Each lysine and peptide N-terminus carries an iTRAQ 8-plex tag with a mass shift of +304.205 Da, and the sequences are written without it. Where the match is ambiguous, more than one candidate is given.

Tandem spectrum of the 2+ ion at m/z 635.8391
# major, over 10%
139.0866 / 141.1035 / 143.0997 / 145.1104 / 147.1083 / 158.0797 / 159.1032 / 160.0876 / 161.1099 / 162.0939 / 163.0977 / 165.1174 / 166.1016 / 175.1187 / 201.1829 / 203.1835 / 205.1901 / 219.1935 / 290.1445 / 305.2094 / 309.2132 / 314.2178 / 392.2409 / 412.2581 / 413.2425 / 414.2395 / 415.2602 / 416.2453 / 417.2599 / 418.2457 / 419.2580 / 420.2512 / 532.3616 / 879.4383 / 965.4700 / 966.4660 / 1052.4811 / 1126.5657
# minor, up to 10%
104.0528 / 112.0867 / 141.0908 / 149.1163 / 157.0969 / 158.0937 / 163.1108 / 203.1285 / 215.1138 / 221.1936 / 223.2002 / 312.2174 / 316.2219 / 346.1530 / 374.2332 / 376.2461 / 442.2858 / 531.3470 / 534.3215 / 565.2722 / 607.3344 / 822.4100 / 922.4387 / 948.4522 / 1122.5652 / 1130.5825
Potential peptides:
1. SGGTVTTMGR (confidence 90%)
Modified residues: only the fixed ones | Elemental formula: C44[13C]7H91N16[15N]O18S | Mass error: -1.4 ppm | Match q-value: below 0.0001 | Protein match: ELKS/RAB6-interacting/CAST family member 1a (A0A3Q1FU62) | Position in protein: 86-95 | Neutral mass: 1269.664 Da | Order not fixed by the main ion series: G3-T4, T6-G9
Annotation: y1 175.12 | y9 879.44 | intact tag 305.21 | b1 392.24 | imm(R-NH3) 112.09 | y1-NH3 158.09 | y2-NH3 215.11 | y5 565.27 | b4 607.33 | y3-NH3 346.15 | y8 822.41 | imm(M) 104.05

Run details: The sample was prepared from Acanthochromis polyacanthus. Conditions of this sample: material: whole brain; time: juvenile, 5 weeks old; extract: protein, tryptic peptides, SCX fractionated; mixed channels: control and elevated CO2 (short-term, long-term, inter-generational) for sensitive and tolerant parental phenotypes. Proteolysis: trypsin. The measurements were made on Q Exactive HF.